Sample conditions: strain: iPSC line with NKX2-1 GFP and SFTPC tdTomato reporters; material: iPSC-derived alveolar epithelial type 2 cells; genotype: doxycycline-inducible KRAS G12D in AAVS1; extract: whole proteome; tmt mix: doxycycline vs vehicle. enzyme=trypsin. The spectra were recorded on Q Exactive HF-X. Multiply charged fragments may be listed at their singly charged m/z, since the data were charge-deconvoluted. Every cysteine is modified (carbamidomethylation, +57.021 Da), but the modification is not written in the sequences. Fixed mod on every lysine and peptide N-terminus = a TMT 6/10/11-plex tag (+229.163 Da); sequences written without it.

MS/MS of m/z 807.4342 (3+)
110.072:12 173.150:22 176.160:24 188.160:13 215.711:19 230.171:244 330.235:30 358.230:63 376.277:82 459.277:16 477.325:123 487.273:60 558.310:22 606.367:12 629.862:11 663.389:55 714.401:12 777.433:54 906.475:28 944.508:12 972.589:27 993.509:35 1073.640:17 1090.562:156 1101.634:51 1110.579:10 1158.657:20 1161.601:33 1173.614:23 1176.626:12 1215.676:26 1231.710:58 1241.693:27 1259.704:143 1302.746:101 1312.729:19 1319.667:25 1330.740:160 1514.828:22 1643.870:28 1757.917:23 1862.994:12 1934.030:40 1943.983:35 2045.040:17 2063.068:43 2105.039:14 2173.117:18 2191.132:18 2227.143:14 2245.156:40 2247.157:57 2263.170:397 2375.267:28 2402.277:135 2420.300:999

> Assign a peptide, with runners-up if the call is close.
QEAGKEGTAPSENGETK 99%

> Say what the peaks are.
376.28 is y1 | 477.33 is y2 | 606.37 is y3 | 663.39 is y4 | 777.43 is y5 | 906.48 is y6 | 993.51 is y7 | 1090.56 is y8 | 1161.60 is y9 | 1319.67 is y11 | 1862.99 is y14 | 1934.03 is y15 | 2063.07 is y16 | 358.23 is b1 | 487.27 is b2 | 558.31 is b3 | 972.59 is b5 | 1101.63 is b6 | 1158.66 is b7 | 1259.70 is b8 | 1330.74 is b9 | 714.40 is b10++ | 1514.83 is b11 | 1643.87 is b12 | 1757.92 is b13 | 1943.98 is b15 | 2045.04 is b16 | 1241.69 is b8-H2O | 1312.73 is b9-H2O | 330.24 is a1 | 459.28 is a2 | 1073.64 is a6 | 1231.71 is a8 | 1302.75 is a9 | 2420.30 is prec | 230.17 is tag ion

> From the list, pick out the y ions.
y1, y2, y3, y4, y5, y6, y7, y8, y9, y11, y14, y15 and y16.

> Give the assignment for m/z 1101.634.
The ion b6 accounts for m/z 1101.634: the first 6 residues (QEAGKE), charge 1+.

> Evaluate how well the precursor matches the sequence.
Since the calculated m/z is 807.4339, the error works out to +0.3 ppm.

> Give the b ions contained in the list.
b1, b2, b3, b5, b6, b7, b8, b9, b10, b11, b12, b13, b15 and b16.